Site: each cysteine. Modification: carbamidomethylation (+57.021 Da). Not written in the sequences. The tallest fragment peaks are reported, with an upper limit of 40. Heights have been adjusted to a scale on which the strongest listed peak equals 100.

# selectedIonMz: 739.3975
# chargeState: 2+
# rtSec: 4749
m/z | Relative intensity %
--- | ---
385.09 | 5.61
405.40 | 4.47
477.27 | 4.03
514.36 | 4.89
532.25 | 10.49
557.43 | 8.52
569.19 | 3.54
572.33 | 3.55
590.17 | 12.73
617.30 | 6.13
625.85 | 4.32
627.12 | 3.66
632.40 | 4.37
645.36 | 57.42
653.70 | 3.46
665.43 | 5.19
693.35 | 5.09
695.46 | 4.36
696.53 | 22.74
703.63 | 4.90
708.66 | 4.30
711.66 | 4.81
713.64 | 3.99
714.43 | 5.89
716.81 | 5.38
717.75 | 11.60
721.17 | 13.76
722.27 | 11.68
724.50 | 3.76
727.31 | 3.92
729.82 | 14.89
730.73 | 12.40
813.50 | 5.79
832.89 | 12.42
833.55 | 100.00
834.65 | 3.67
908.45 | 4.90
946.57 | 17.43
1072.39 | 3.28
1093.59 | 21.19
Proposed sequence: DLGVFIPAPMAQGR(+6.02)
How sure: probable
PTMs: a heavy SILAC label on R14 | Chemical formula: C60[13C]6H106N18O18S | Monoisotopic mass: 1476.7854 Da | Precursor error: -3.4 ppm | Neutral mass: 1476.780 Da | Order not fixed by the main ion series: D1-V4, P7-A8, P9-R14
Annotated peaks: 665.43: y6, 833.55: y8, 946.57: y9, 1093.59: y10, 385.09: b4, 532.25: b5, 645.36: b6, 813.50: b8, 514.36: b5-H2O, 724.50: b7-H2O, 617.30: a6, 714.43: a7, 834.65: y8 iso1

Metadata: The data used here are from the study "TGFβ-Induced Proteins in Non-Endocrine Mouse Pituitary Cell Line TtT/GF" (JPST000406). Derived from Mus musculus. Sample details: strain: TtT/GF; material: cultured cells; silac mix: vehicle (light) and TGFβ (heavy); fraction: fraction 13. Peptides were generated by digestion with trypsin. Instrument used: LTQ Orbitrap. MS2 resolution: low (0.5 m/z tolerance).